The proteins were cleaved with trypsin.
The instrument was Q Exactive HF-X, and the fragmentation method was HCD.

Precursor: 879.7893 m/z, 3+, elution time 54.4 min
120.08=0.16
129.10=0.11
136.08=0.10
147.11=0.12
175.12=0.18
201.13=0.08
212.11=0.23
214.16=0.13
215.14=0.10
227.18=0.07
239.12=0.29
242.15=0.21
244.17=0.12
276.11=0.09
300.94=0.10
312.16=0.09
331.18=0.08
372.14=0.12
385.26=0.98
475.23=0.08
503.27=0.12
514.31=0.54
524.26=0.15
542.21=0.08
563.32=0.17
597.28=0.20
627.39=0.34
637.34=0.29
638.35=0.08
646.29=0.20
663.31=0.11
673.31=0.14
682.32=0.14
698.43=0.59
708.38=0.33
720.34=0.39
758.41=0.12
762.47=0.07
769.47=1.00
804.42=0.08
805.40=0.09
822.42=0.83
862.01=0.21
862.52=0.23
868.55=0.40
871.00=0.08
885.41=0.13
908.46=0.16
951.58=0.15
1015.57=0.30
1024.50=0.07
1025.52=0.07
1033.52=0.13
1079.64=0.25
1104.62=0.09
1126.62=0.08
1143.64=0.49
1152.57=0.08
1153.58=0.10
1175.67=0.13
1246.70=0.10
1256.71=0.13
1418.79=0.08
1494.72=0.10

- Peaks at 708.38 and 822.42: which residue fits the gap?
  gap=114.04; residue=asparagine (N); residue mass=114.04

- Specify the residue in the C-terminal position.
  R, arginine.

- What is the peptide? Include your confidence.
  THN(deam)GIIANPNC(cam)STIQM(ox)VAALEPIR
Est. probability: 0.95
Could also be: none in contention

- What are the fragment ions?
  [(175.12, "y1+"), (385.26, "y3+"), (514.31, "y4+"), (627.39, "y5+"), (698.43, "y6+"), (769.47, "y7+"), (1015.57, "y9+"), (1143.64, "y10+"), (1256.71, "y11+"), (908.46, "y16++"), (239.12, "b2+"), (637.34, "b6+"), (708.38, "b7+"), (822.42, "b8+"), (1033.52, "b10+"), (597.28, "b11++"), (1494.72, "b14+"), (885.41, "b16++"), (1079.64, "y10-CH4SO+"), (1126.62, "y10-NH3+"), (563.32, "y10-H2O++"), (804.42, "b8-H2O+"), (805.40, "b8-NH3+"), (682.32, "b13-H2O++"), (212.11, "int. NP"), (214.16, "int. IQ-CO"), (215.14, "int. TI"), (227.18, "int. II"), (242.15, "int. IQ"), (276.11, "int. QM(ox)"), (372.14, "int. PNC(cam)"), (673.31, "int. PNC(cam)STI")]